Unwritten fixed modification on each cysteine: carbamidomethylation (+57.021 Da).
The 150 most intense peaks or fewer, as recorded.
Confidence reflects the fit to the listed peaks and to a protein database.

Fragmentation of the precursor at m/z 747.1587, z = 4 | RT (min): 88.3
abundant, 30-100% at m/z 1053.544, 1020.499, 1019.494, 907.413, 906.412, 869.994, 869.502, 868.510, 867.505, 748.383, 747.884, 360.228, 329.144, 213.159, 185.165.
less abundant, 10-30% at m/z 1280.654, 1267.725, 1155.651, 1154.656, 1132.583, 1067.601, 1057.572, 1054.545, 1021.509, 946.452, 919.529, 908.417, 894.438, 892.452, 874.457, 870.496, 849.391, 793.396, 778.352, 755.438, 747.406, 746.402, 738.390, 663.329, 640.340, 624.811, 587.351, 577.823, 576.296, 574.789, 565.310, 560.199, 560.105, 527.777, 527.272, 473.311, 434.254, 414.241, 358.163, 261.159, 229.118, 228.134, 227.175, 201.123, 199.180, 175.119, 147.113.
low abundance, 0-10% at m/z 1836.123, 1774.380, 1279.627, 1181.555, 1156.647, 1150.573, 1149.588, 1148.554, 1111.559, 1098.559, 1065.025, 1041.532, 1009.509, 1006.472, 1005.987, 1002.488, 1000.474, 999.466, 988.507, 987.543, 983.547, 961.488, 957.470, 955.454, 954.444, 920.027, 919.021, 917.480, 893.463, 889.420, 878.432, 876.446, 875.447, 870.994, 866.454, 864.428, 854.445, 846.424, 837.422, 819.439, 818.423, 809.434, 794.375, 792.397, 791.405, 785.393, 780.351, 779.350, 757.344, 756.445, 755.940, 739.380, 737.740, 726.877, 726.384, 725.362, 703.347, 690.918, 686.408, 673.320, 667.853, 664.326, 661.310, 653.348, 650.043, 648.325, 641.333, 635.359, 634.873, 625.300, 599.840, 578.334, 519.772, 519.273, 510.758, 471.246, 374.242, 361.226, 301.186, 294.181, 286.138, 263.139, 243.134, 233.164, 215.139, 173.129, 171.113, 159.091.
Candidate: ILSHNPETQQVDIEILSSLPALREPGK with an M+1 precursor
P(correct): 90%
Formula: C131H218N36O43 | Backbone bonds with an ion: 15 of 26 | Source protein: Coilin (COIL, P38432) | Protein positions: 500-526 | Taxon: Homo sapiens | Measured neutral mass: 2984.606 Da (M+1 peak) | Order not fixed by the main ion series: S3-N5, P6-E7, D12-I13, S18-L19, P20-E24, P25-G26
Marked peaks: 147.113: y1, 301.186: y3, 867.505: y8, 434.254: y8(2+), 1067.601: y10, 1154.656: y11, 577.823: y11(2+), 1267.725: y12, 690.918: y13(2+), 755.438: y14(2+), 869.502: y16(2+), 919.021: y17(2+), 227.175: b2, 565.310: b5, 791.405: b7, 892.452: b8, 510.758: b9(2+), 1148.554: b10, 574.789: b10(2+), 738.390: b13(2+), 874.457: b8-18, 1002.488: b9-18, 673.320: b12-17(2+), 794.375: b14-17(2+), 199.180: a2, 358.163: internal-DIE, 471.246: internal-DIEI, 755.940: y14(2+)+i, 756.445: y14(2+)+2i, 868.510: y8+i, 893.463: b8+i, 919.529: y17(2+)+i, 920.027: y17(2+)+2i, 1155.651: y11+i, 1156.647: y11+2i

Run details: Species of origin: Homo sapiens. Sample details: strain: NB4; material: cells; medium: RPMI-1640; method: label-free nanoLC-MS/MS, Q Exactive, Top10 HCD. Digestion was done with trypsin. Tandem mass spectra were obtained by HCD.